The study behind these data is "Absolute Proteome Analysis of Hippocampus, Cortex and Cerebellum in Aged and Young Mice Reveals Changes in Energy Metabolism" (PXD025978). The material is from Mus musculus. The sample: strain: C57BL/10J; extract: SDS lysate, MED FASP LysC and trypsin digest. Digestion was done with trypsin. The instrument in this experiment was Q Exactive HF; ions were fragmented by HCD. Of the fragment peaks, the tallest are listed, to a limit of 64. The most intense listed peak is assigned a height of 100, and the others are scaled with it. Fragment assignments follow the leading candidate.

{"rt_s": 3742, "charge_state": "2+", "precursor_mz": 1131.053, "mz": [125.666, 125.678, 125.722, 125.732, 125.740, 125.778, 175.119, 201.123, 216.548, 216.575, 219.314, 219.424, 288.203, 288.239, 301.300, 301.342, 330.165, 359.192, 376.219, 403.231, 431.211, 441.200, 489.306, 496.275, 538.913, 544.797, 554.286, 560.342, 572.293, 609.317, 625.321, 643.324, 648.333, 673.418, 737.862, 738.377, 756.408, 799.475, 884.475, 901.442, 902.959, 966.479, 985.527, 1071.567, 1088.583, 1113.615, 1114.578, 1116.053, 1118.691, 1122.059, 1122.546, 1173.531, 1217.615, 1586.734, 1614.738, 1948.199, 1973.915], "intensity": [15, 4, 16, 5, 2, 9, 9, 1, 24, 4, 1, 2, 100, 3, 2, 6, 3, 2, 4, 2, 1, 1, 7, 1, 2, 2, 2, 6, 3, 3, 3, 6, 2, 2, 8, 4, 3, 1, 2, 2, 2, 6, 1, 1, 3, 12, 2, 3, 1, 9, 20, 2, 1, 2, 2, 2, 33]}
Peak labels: 175.119 y1 +R, 288.203 y2 +L, 403.231 y3 +D, 648.333 y6 +SSA, 1088.583 y10, 544.797 y10^2, 1217.615 y11 +E, 609.317 y11^2, 737.862 y13^2 +QE, 966.479 y17^2, 201.123 b2 +SI, 330.165 b3 +E, 1173.531 b10, 1973.915 b18, 901.442 y8-NH3, 1071.567 y10-NH3, 1586.734 y14-NH3, 441.200 b4-NH3, 1122.059 parent-H2O^2, 1122.546 parent-NH3^2
Likeliest peptide: SIEQSIEQEEGLNRSSADLR
Probability: 0.90
PTMs: none; Elemental formula: C91H153N29O38; Theoretical neutral mass: 2260.0931 Da; Share of listed intensity explained: 55%; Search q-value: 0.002; Protein: Syntaxin-1A (Stx1a, O35526); Protein positions: 95-114; Residues whose order the peaks leave open: S1-I2, Q4-E7, Q8-E9, G11-R14, S15-A17